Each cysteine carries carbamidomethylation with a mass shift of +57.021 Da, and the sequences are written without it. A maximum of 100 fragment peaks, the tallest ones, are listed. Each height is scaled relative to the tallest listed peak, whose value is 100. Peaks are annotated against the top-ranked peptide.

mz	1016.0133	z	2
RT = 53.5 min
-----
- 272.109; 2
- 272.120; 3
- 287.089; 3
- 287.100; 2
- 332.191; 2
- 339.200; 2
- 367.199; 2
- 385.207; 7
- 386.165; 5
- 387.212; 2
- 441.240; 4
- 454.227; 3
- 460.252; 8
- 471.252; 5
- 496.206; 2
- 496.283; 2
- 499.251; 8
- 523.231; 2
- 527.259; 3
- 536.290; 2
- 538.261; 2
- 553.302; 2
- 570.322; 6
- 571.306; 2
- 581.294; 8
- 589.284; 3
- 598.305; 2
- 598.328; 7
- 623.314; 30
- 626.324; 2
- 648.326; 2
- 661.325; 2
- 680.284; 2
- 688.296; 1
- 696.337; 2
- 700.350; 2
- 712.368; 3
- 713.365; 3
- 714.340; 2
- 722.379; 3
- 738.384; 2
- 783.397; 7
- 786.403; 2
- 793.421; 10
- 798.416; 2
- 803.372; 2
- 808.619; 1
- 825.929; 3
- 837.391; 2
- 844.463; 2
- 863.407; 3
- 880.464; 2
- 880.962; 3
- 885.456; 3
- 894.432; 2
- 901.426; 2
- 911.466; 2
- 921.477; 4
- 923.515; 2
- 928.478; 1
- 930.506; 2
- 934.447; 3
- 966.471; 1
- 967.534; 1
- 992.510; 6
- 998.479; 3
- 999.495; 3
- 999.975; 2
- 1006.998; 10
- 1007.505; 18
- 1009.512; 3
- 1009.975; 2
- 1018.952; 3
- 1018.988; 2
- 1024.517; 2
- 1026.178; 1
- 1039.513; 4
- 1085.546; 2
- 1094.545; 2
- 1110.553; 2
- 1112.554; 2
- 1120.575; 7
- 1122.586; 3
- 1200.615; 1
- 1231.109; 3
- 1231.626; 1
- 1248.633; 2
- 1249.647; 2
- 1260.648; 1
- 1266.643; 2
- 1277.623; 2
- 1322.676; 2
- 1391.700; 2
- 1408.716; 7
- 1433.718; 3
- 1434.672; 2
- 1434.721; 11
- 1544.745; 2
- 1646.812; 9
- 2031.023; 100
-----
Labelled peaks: [(332.191, "y3"), (460.252, "y4"), (623.314, "y5"), (722.379, "y6"), (793.421, "y7"), (921.477, "y8"), (992.510, "y9"), (1120.575, "y10"), (1248.633, "y11"), (1433.718, "y13"), (1646.812, "y15"), (880.464, "y16²⁺"), (272.120, "b3"), (385.207, "b4"), (499.251, "b5"), (598.328, "b6"), (712.368, "b7"), (783.397, "b8"), (911.466, "b9"), (1039.513, "b10"), (1110.553, "b11"), (1408.716, "b14"), (1231.626, "y11-NH3"), (367.199, "b4-H2O"), (581.294, "b6-NH3"), (894.432, "b9-NH3"), (1391.700, "b14-NH3"), (570.322, "a6"), (1006.998, "prec-H2O²⁺"), (1007.505, "prec-NH3²⁺"), (2031.023, "prec"), (880.962, "y16²⁺ M+1"), (1249.647, "y11 M+1")]
Putative peptide: GDVINVNAQQAQAVYQNAK, 99%
PTMs: none | Chemical formula: C86H139N27O30 | Precursor mass error: -3.0 ppm | Protein: RND family efflux transporter, MFP subunit (SAMN05444388_101683, A0A1M5H362) | Position in protein: 103-121 | Taxon: Flavobacterium johnsoniae | Residues the ladder does not order: G1-V3, N17-K19

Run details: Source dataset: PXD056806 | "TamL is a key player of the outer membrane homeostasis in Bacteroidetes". The sample derives from Flavobacterium johnsoniae. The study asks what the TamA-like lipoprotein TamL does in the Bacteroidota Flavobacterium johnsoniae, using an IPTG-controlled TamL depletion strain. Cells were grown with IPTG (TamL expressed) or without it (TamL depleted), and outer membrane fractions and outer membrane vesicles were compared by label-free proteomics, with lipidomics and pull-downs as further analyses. Protease for the digest: trypsin. MS instrument: timsTOF Pro.